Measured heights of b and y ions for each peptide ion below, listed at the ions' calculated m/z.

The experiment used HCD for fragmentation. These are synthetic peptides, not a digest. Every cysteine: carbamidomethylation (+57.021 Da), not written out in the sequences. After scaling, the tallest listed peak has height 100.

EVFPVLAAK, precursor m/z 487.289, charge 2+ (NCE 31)
x = 598.3923 RelativeIntensity = 100 label = y6
x = 299.6998 RelativeIntensity = 59 label = y6++
x = 745.4607 RelativeIntensity = 45 label = y7
x = 229.1183 RelativeIntensity = 30 label = b2
x = 402.2711 RelativeIntensity = 27 label = y4
x = 501.3395 RelativeIntensity = 21 label = y5
x = 289.1870 RelativeIntensity = 20 label = y3
x = 147.1128 RelativeIntensity = 19 label = y1
x = 373.2340 RelativeIntensity = 17 label = y7++
x = 218.1499 RelativeIntensity = 12 label = y2
x = 376.1867 RelativeIntensity = 3 label = b3
x = 251.1734 RelativeIntensity = 1 label = y5++

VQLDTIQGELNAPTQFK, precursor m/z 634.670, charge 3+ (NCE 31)
x = 620.3402 RelativeIntensity = 100 label = y5
x = 228.1343 RelativeIntensity = 69 label = b2
x = 805.4203 RelativeIntensity = 50 label = y7
x = 691.3774 RelativeIntensity = 36 label = y6
x = 557.2930 RelativeIntensity = 29 label = b5
x = 294.1812 RelativeIntensity = 23 label = y2
x = 918.5043 RelativeIntensity = 22 label = y8
x = 1104.5684 RelativeIntensity = 21 label = y10
x = 670.3770 RelativeIntensity = 20 label = b6
x = 147.1128 RelativeIntensity = 19 label = y1
x = 456.2453 RelativeIntensity = 14 label = b4
x = 523.2875 RelativeIntensity = 13 label = y4
x = 341.2183 RelativeIntensity = 12 label = b3
x = 984.4996 RelativeIntensity = 10 label = b9
x = 310.6738 RelativeIntensity = 9 label = y5++
x = 422.2398 RelativeIntensity = 7 label = y3
x = 1047.5470 RelativeIntensity = 4 label = y9
x = 855.4570 RelativeIntensity = 3 label = b8
x = 798.4356 RelativeIntensity = 3 label = b7
x = 1097.5837 RelativeIntensity = 2 label = b10
x = 403.2138 RelativeIntensity = 2 label = y7++
x = 616.8171 RelativeIntensity = 2 label = y11++
x = 1211.6266 RelativeIntensity = 1 label = b11
x = 262.1474 RelativeIntensity = 1 label = y4++
x = 673.3591 RelativeIntensity = 1 label = y12++
x = 781.3965 RelativeIntensity = 1 label = y14++
x = 1232.6270 RelativeIntensity = 1 label = y11
x = 723.8830 RelativeIntensity = 1 label = y13++
x = 1282.6637 RelativeIntensity = 1 label = b12

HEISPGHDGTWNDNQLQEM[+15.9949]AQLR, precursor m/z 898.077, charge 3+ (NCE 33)
x = 175.1190 RelativeIntensity = 100 label = y1
x = 267.1088 RelativeIntensity = 83 label = b2
x = 891.4353 RelativeIntensity = 54 label = y7
x = 380.1928 RelativeIntensity = 48 label = b3
x = 1004.5193 RelativeIntensity = 45 label = y8
x = 844.8560 RelativeIntensity = 42 label = b15++
x = 723.8053 RelativeIntensity = 31 label = b13++
x = 763.3767 RelativeIntensity = 30 label = y6
x = 437.1961 RelativeIntensity = 29 label = b8++
x = 288.2030 RelativeIntensity = 28 label = y2
x = 780.8267 RelativeIntensity = 27 label = b14++
x = 467.2249 RelativeIntensity = 22 label = b4
x = 1246.6208 RelativeIntensity = 21 label = y10
x = 1475.6907 RelativeIntensity = 19 label = y12
x = 465.7068 RelativeIntensity = 17 label = b9++

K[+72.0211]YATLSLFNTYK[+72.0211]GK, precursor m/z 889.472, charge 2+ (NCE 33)
x = 435.2238 RelativeIntensity = 100 label = b3
x = 1129.5887 RelativeIntensity = 86 label = y9
x = 364.1867 RelativeIntensity = 81 label = b2
x = 404.2504 RelativeIntensity = 65 label = y3
x = 929.4727 RelativeIntensity = 54 label = y7
x = 1414.7577 RelativeIntensity = 52 label = y12
x = 782.4043 RelativeIntensity = 38 label = y6
x = 567.3137 RelativeIntensity = 35 label = y4
x = 1242.6729 RelativeIntensity = 33 label = y10
x = 1343.7206 RelativeIntensity = 31 label = y11
x = 668.3614 RelativeIntensity = 30 label = y5
x = 1042.5568 RelativeIntensity = 23 label = y8
x = 204.1343 RelativeIntensity = 23 label = y2
x = 147.1128 RelativeIntensity = 20 label = y1
x = 536.2715 RelativeIntensity = 17 label = b4
x = 1577.8210 RelativeIntensity = 12 label = y13
x = 649.3555 RelativeIntensity = 8 label = b5

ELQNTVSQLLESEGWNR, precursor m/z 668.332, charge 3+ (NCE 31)
x = 877.3799 RelativeIntensity = 100 label = y7
x = 532.2626 RelativeIntensity = 73 label = y4
x = 748.3373 RelativeIntensity = 67 label = y6
x = 990.4639 RelativeIntensity = 50 label = y8
x = 661.3052 RelativeIntensity = 28 label = y5
x = 243.1339 RelativeIntensity = 20 label = b2
x = 175.1190 RelativeIntensity = 18 label = y1
x = 1103.5480 RelativeIntensity = 17 label = y9
x = 289.1619 RelativeIntensity = 13 label = y2
x = 900.4421 RelativeIntensity = 13 label = b8
x = 586.2831 RelativeIntensity = 11 label = b5
x = 475.2412 RelativeIntensity = 10 label = y3
x = 1013.5262 RelativeIntensity = 9 label = b9
x = 371.1925 RelativeIntensity = 5 label = b3
x = 1318.6385 RelativeIntensity = 5 label = y11
x = 685.3515 RelativeIntensity = 3 label = b6
x = 1126.6102 RelativeIntensity = 2 label = b10
x = 772.3835 RelativeIntensity = 2 label = b7
x = 552.2776 RelativeIntensity = 2 label = y9++
x = 495.7356 RelativeIntensity = 2 label = y8++
x = 1231.6066 RelativeIntensity = 2 label = y10
x = 374.6723 RelativeIntensity = 1 label = y6++
x = 1417.7070 RelativeIntensity = 1 label = y12
x = 485.2354 RelativeIntensity = 1 label = b4

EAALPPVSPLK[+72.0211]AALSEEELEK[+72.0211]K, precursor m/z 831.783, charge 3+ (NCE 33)
x = 1055.0699 RelativeIntensity = 100 label = y18++
x = 272.1241 RelativeIntensity = 94 label = b3
x = 1063.5154 RelativeIntensity = 65 label = y8
x = 347.2289 RelativeIntensity = 47 label = y2
x = 1176.5994 RelativeIntensity = 33 label = y9
x = 201.0870 RelativeIntensity = 30 label = b2
x = 1318.6737 RelativeIntensity = 27 label = y11
x = 1247.6366 RelativeIntensity = 24 label = y10
x = 976.4833 RelativeIntensity = 22 label = y7
x = 476.2715 RelativeIntensity = 21 label = y3
x = 589.3555 RelativeIntensity = 18 label = y4
x = 147.1128 RelativeIntensity = 17 label = y1
x = 847.4407 RelativeIntensity = 16 label = y6
x = 385.2082 RelativeIntensity = 16 label = b4
x = 718.3981 RelativeIntensity = 11 label = y5
x = 1728.9265 RelativeIntensity = 10 label = y14
x = 1518.7898 RelativeIntensity = 8 label = y12
x = 678.3821 RelativeIntensity = 7 label = b7
x = 765.4141 RelativeIntensity = 7 label = b8
x = 864.9669 RelativeIntensity = 6 label = y14++
x = 816.4406 RelativeIntensity = 6 label = y13++
x = 1006.5435 RelativeIntensity = 6 label = y17++
x = 1317.7413 RelativeIntensity = 4 label = b13
x = 482.2609 RelativeIntensity = 3 label = b5
x = 1815.9586 RelativeIntensity = 2 label = y15

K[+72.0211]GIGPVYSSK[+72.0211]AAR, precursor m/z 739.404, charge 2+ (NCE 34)
x = 1107.5793 RelativeIntensity = 100 label = y10
x = 1050.5579 RelativeIntensity = 59 label = y9
x = 854.4366 RelativeIntensity = 49 label = y7
x = 371.2289 RelativeIntensity = 44 label = b3
x = 258.1448 RelativeIntensity = 43 label = b2
x = 691.3734 RelativeIntensity = 29 label = y6
x = 1277.6848 RelativeIntensity = 16 label = y12
x = 1220.6633 RelativeIntensity = 16 label = y11
x = 175.1190 RelativeIntensity = 15 label = y1
x = 953.5051 RelativeIntensity = 9 label = y8
x = 428.2504 RelativeIntensity = 8 label = b4
x = 604.3413 RelativeIntensity = 7 label = y5
x = 1161.6150 RelativeIntensity = 5 label = b10
x = 525.7825 RelativeIntensity = 4 label = y9++
x = 317.1932 RelativeIntensity = 4 label = y3
x = 581.3112 RelativeIntensity = 3 label = b10++
x = 246.1561 RelativeIntensity = 3 label = y2
x = 554.2933 RelativeIntensity = 3 label = y10++
x = 517.3093 RelativeIntensity = 3 label = y4

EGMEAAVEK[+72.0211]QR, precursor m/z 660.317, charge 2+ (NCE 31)
x = 802.4418 RelativeIntensity = 100 label = y6
x = 731.4046 RelativeIntensity = 95 label = y5
x = 873.4789 RelativeIntensity = 86 label = y7
x = 632.3362 RelativeIntensity = 77 label = y4
x = 1002.5214 RelativeIntensity = 43 label = y8
x = 187.0713 RelativeIntensity = 42 label = b2
x = 503.2936 RelativeIntensity = 36 label = y3
x = 175.1190 RelativeIntensity = 27 label = y1
x = 318.1118 RelativeIntensity = 26 label = b3
x = 303.1775 RelativeIntensity = 17 label = y2
x = 447.1544 RelativeIntensity = 9 label = b4
x = 589.2286 RelativeIntensity = 8 label = b6
x = 366.2060 RelativeIntensity = 4 label = y5++
x = 518.1915 RelativeIntensity = 3 label = b5
x = 1133.5619 RelativeIntensity = 2 label = y9
x = 688.2971 RelativeIntensity = 2 label = b7
x = 1190.5834 RelativeIntensity = 2 label = y10
x = 573.2608 RelativeIntensity = 1 label = b10++
x = 401.7245 RelativeIntensity = 1 label = y6++
x = 567.2846 RelativeIntensity = 1 label = y9++